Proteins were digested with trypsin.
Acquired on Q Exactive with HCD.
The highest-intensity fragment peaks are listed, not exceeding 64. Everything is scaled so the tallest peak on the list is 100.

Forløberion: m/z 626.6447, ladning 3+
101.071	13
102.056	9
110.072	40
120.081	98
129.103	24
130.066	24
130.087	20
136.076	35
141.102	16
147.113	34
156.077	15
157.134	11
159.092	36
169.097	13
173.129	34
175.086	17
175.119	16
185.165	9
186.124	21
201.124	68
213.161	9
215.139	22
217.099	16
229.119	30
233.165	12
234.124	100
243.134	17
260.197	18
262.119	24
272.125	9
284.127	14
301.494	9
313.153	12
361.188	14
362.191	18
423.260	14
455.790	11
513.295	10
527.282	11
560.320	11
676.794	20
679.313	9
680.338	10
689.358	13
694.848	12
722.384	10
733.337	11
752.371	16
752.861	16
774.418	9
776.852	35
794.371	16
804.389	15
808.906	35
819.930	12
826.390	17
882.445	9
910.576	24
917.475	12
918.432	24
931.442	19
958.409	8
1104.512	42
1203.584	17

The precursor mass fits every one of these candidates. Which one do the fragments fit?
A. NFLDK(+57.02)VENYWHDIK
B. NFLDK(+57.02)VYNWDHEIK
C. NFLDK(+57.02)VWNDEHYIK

Pick C, NFLDK(+57.02)VWNDEHYIK.

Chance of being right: 90%
Fragment ions: Imm-E = 102.056; Imm-H = 110.072; Imm-F = 120.081; y(1)-H2O = 129.103; y(1)-NH3 = 130.087; Imm-Y = 136.076; y(1) = 147.113; Imm-W = 159.092; int. LD-CO = 201.124; int. LD = 229.119; a(2) = 234.124; y(2) = 260.197; b(2) = 262.119; y(3) = 423.260; y(4) = 560.320; y(5) = 689.358; y(10) 2+ = 694.848; y(11) 2+ = 752.371; b(6) = 774.418; y(6) = 804.389; y(12) 2+ = 808.906; y(13) 2+ = 882.445; y(7) = 918.432; y(8) = 1104.512; y(9) = 1203.584